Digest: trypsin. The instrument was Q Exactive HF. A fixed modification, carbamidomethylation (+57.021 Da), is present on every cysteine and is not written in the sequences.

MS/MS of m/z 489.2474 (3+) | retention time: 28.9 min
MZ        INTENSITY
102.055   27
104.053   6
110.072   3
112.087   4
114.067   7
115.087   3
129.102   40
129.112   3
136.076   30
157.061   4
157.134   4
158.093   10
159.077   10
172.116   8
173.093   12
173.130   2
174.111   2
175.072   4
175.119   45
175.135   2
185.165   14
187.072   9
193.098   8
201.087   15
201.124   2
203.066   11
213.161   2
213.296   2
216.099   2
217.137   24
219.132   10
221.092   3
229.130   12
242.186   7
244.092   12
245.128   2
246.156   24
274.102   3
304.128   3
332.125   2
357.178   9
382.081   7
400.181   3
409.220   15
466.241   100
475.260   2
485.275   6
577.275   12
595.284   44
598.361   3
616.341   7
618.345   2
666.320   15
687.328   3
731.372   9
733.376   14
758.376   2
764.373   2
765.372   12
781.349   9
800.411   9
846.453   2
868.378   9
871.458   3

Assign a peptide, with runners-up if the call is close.
LKNELSDAEGYAR 98%

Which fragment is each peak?
* 175.119 = y1
* 246.156 = y2
* 409.220 = y3
* 466.241 = y4
* 595.284 = y5
* 666.320 = y6
* 781.349 = y7
* 868.378 = y8
* 242.186 = b2
* 485.275 = b4
* 598.361 = b5
* 800.411 = b7
* 871.458 = b8
* 158.093 = y1-NH3
* 229.130 = y2-NH3
* 577.275 = y5-H2O
* 159.077 = DA-CO internal
* 173.093 = AE-CO internal
* 173.130 = LS-CO internal
* 175.072 = SD-CO internal
* 187.072 = DA internal
* 193.098 = GY-CO internal
* 201.087 = AE internal
* 201.124 = LS internal
* 203.066 = SD internal
* 216.099 = NE-CO internal
* 221.092 = GY internal
* 244.092 = NE internal
* 274.102 = SDA internal
* 357.178 = NEL internal
* 102.055 = immonium E
* 112.087 = immonium R-NH3
* 129.112 = immonium R
* 136.076 = immonium Y

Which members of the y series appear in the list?
y1, y2, y3, y4, y5, y6, y7 and y8.

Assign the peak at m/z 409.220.
At m/z 409.220 the ion is y3, which denotes the last 3 residues (YAR), charge 1+.

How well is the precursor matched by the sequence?
The calculated value is m/z 489.2476, and the resulting error is -0.3 ppm.